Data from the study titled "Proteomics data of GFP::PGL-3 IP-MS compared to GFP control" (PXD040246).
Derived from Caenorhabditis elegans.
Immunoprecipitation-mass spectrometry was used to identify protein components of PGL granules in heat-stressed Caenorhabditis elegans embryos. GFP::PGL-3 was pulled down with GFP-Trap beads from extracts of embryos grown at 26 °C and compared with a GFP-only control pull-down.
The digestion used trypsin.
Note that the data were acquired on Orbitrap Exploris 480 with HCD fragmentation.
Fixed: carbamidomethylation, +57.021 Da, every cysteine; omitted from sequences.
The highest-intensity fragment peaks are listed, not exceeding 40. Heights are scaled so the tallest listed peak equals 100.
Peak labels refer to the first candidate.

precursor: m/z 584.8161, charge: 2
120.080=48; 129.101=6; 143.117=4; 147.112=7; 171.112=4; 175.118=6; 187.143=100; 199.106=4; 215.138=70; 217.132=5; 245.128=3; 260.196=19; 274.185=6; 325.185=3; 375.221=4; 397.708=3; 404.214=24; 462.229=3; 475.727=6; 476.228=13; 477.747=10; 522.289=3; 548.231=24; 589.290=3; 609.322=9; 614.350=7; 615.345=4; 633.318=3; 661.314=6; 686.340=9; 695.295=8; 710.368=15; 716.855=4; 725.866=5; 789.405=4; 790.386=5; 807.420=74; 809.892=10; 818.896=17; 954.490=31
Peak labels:
147.112 y1+ +K
260.196 y2+ +I
375.221 y3+ +D
522.289 y4+ +F
609.322 y5+ +S
710.368 y6+ +T
807.420 y7+ +P
404.214 y7++
954.490 y8+ +F
477.747 y8++
215.138 b2+ +TL
129.101 y1-H2O+
789.405 y7-H2O+
790.386 y7-NH3+
187.143 a2+
171.112 int. PT-CO
199.106 int. PT
217.132 int. FP-CO
245.128 int. FP
548.231 int. PTSFD
661.314 int. PTSFDI
120.080 F immonium
Potential peptides:
1. TLFPTSFDIK (firm)
Modifications: none | Precursor mass error: +0.1 ppm | Bonds covered: 8 of 9 | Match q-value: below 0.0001 | Protein's organism: Caenorhabditis elegans | Order not shown by the fragments: T1-L2